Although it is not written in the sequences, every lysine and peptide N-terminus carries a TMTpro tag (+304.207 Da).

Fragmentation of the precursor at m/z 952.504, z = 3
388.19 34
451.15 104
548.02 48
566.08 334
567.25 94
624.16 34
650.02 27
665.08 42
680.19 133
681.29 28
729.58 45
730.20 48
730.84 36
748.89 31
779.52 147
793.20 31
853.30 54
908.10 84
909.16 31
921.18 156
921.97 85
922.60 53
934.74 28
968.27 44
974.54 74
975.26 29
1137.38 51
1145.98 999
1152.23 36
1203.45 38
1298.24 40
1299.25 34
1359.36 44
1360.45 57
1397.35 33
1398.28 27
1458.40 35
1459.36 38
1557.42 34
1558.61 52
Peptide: VM(ox)ELQPDLIVVM(ox)NEENVDK, near certain, 99%
Modifications: oxidation on M2 and oxidation on M12; Theoretical neutral mass: 2854.4953 Da; Share of listed intensity explained: 78%; Backbone bonds with an ion: 9 of 18; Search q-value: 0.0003; Order not shown by the fragments: V1-L4, P6-I9, M12-E14, E15-N16
Fragment assignments:
ion	m/z
y1	451.15
y2-H2O	548.02
y2	566.08
y2+i	567.25
y3	665.08
b3 or b9^2	680.19
b10^2	729.58
y10^2	748.89
b11^2	779.52
b4	793.20
y5	908.10
y5+i	909.16
b5	921.18
b14^2	974.54
b17^2	1145.98
y8	1298.24
y8+i	1299.25
b9	1359.36
y9	1397.35
y9+i	1398.28
b10	1458.40
b10+i	1459.36
b11	1557.42

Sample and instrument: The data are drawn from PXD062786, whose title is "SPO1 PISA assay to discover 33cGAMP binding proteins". Origin (species): Bacillus phage SPO1. Sample details: material: phage-infected cell lysate; extract: soluble protein after heat treatment (PISA); multiplexed conditions: buffer control, 3′3′-cGAMP 200 µM, 3′3′-cGG 200 µM; heat gradient 48–58 °C. enzyme=trypsin. Instrument: Orbitrap Eclipse, CID. Low-resolution MS/MS; allow 0.5 m/z on fragment masses.